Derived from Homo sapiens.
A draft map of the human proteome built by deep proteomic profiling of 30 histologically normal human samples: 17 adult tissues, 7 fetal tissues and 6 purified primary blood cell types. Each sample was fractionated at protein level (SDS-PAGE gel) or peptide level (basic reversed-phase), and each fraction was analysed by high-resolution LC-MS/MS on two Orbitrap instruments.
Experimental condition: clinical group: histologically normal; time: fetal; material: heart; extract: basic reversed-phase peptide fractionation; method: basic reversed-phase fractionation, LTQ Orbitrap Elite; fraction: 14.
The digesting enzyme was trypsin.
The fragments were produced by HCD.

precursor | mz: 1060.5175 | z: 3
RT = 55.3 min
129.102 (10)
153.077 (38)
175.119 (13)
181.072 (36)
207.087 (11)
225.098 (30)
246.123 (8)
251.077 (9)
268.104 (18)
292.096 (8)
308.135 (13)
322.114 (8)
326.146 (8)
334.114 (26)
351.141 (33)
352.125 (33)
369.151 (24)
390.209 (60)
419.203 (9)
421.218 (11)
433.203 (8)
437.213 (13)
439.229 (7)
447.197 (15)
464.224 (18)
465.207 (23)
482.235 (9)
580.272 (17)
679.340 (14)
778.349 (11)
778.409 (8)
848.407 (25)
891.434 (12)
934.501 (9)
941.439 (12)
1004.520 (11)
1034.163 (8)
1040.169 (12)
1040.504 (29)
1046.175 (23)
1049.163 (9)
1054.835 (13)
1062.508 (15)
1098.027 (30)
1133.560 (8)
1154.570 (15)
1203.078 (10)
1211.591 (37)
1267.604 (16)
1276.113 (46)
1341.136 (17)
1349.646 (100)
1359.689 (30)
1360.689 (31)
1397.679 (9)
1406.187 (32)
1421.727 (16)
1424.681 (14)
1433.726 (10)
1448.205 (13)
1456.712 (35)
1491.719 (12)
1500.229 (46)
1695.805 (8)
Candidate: [Carbamyl]-HSTIFENLANKADRDQYELLC[Carbamidomethyl]LDNTR - 99%
Molecular formula: C134H211N41O47S | Monoisotopic mass: 3178.5102 Da | Precursor error: +6.4 ppm | Bonds covered: 18 of 25 | From protein: Serotransferrin (TF, P02787) | Residues: 226-251 | Protein's organism: Homo sapiens | Measured neutral mass: 3178.531 Da | Stretches of unproven order: N10-K11, A12-D13, R14-D15, Q16-Y17, C21-D23, N24-T25
Assignments: a1 153.077 | y1 175.119 | b1 181.072 | b2 268.104 | b3-H2O 351.141 | b3 369.151 | y3 390.209 | y7-H2O^2+ 437.213 | b4-H2O 464.224 | b4 482.235 | y6 778.349 | y13^2+ 848.407 | y7 891.434 | y15^2+ 941.439 | y8 1004.520 | parent-NH3^3+ 1054.835 | y17^2+ 1062.508 | y18^2+ 1098.027 | y9 1133.560 | y19^2+ 1154.570 | y20-NH3^2+ 1203.078 | y20^2+ 1211.591 | y21-NH3^2+ 1267.604 | y21^2+ 1276.113 | y22-NH3^2+ 1341.136 | y22^2+ 1349.646 | y23-NH3^2+ 1397.679 | y23^2+ 1406.187 | y11 1424.681 | y24-NH3^2+ 1448.205 | y24^2+ 1456.712 | y25-NH3^2+ 1491.719 | y25^2+ 1500.229 | y13 1695.805